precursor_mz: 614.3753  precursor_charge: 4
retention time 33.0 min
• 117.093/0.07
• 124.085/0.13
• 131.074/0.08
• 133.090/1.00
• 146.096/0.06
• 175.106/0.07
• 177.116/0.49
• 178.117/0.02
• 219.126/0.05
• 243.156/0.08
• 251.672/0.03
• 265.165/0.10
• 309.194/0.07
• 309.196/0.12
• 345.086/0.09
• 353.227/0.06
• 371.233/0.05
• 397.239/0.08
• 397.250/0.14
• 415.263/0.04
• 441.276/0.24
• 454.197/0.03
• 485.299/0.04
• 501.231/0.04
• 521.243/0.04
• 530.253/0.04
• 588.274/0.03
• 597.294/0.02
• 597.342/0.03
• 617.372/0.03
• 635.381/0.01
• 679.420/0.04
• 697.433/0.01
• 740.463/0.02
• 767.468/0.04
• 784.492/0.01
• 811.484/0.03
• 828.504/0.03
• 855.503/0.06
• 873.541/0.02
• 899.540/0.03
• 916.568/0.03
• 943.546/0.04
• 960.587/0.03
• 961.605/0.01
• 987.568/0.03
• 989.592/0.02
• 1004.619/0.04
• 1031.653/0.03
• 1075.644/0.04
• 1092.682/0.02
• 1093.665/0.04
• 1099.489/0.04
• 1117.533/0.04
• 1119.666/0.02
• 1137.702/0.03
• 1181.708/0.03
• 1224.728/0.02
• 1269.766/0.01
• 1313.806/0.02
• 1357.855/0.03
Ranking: not identified

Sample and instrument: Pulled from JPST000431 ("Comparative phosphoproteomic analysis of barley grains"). Conditions of this sample: organism: Hordeum vulgare; material: seed embryo; extract: phosphopeptide enrichment (HAMMOC). Proteins were subjected to digestion with trypsin. Acquisition was done on TripleTOF 5600.